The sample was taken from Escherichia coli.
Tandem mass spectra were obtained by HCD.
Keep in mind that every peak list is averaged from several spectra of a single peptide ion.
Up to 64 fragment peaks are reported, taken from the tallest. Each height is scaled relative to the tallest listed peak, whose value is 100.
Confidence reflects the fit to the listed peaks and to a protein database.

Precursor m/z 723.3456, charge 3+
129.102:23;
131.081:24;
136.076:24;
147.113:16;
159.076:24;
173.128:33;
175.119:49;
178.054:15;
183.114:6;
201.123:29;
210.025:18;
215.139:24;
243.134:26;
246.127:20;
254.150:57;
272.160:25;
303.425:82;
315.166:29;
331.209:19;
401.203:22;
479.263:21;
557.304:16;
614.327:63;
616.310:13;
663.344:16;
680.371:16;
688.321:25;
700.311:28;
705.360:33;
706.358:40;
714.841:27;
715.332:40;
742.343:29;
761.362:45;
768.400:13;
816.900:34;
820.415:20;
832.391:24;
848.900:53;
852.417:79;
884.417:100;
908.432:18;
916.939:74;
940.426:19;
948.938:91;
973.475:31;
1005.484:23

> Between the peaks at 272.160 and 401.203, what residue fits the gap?
Taking the difference yields 129.043, in agreement with glutamate (E), residue mass 129.043.

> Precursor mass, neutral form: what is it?
2167.015 Da, from (m/z − 1.00728) × 3.

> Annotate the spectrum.
y1 +R 175.119
y3 +GV 331.209
y5 +PE 557.304
y6 +G 614.327
y7 +M[Oxidation] 761.362
y8 +A 832.391
y13++ 742.343
y15++ +NV 848.900
y16++ +A 884.417
y17++ +E 948.938
y18++ +L 1005.484
b2 +AS 159.076
b3 +L 272.160
b4 +E 401.203
y8-CH4SO 768.400
y15-CH4SO++ 816.900
y16-CH4SO++ 852.417
y17-CH4SO++ 916.939
y17-NH3++ 940.426
y18-CH4SO++ 973.475
b3-H2O 254.150
a2 131.081
internal SL-CO 173.128
internal SL-H2O 183.114
internal SL 201.123
internal LE-CO 215.139
internal LE 243.134
immonium Y 136.076

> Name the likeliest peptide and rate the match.
ASLEANVRYM[Oxidation]ANAM[Oxidation]GPEGVR
Conf.: 99%
Close rivals: nothing close

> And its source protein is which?
Enoyl-[acyl-carrier-protein] reductase [NADH] FabI (fabI, P0AEK4), residues 164 to 183.

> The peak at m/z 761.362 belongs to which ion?
The ion at m/z 761.362 is y7, corresponding to the last 7 residues (MGPEGVR), charge 1+.